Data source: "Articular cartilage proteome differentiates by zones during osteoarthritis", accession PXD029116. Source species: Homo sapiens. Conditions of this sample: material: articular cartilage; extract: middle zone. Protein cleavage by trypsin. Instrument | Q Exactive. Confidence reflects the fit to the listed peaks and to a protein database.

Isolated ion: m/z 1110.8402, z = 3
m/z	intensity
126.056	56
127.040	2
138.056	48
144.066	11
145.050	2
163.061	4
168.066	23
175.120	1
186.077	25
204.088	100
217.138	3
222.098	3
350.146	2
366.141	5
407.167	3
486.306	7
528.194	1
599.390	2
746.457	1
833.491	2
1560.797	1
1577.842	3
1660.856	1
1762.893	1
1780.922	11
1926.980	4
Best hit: MIENGSLSFLPTLR with an N-glycan of about 1753 Da, composition not settled
Assignment confidence: 0.90
Marked peaks: ox HexNAc fragment at 138.06; ox HexNAc fragment at 144.07; ox HexNAc-2H2O at 168.07; y1 at 175.12; ox HexNAc-H2O at 186.08; ox HexNAc at 204.09; a2 at 217.14; ox HexHexNAc at 366.14; y4 at 486.31; ox Hex2HexNAc at 528.19; y5 at 599.39; y6 at 746.46; y7 at 833.49; Y0 at 1577.84; Y1 at 1780.92; Y1+Fuc at 1926.98